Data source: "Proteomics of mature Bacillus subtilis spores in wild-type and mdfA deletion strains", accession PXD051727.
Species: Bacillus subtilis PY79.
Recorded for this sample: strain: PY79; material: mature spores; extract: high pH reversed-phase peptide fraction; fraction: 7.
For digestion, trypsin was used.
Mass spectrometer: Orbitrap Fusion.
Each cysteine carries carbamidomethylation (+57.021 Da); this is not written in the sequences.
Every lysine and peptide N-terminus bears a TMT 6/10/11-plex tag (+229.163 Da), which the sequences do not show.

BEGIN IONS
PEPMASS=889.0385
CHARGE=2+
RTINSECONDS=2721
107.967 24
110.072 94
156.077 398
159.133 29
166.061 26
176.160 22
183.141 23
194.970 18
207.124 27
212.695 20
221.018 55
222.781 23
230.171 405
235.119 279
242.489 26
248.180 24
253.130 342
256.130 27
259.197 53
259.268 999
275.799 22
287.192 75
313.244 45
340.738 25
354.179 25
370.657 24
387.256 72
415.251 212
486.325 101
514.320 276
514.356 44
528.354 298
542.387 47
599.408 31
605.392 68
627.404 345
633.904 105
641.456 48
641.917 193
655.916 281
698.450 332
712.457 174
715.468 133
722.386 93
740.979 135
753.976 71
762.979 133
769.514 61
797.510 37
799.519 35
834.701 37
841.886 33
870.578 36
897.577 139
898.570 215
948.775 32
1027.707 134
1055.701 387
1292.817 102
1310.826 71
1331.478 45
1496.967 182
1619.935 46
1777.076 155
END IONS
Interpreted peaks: 156.077: y1 +H, 253.130: y2 +P, 354.179: y3 +T, 722.386: y7, 287.192: b1 +G, 415.251: b2 +Q, 514.320: b3 +V, 627.404: b4 +L, 1055.701: b6 +AK, 528.354: b6(2+), 605.392: b8(2+) +PG, 1310.826: b9 +T, 655.916: b9(2+), 712.457: b10(2+) +I, 762.979: b11(2+) +T, 235.119: y2-H2O, 1292.817: b9-H2O, 753.976: b11-H2O(2+), 259.197: a1, 387.256: a2, 486.325: a3, 599.408: a4, 1027.707: a6, 1777.076: precursor, 256.130: internal PGT, 542.387: internal LAK, 641.456: internal VLAK, 110.072: imm. H, 230.171: cleaved tag
Shortlist:
  GQVLAKPGTITPH: 99%
PTMs: only the fixed ones | Formula: C75[13C]8H139N19[15N]2O21 | Precursor mass error: -2.2 ppm | Species: Bacillus subtilis | Measured neutral mass: 1776.062 Da | Termini: one end was not made by the enzyme | Order not shown by the fragments: A5-K6, P7-G8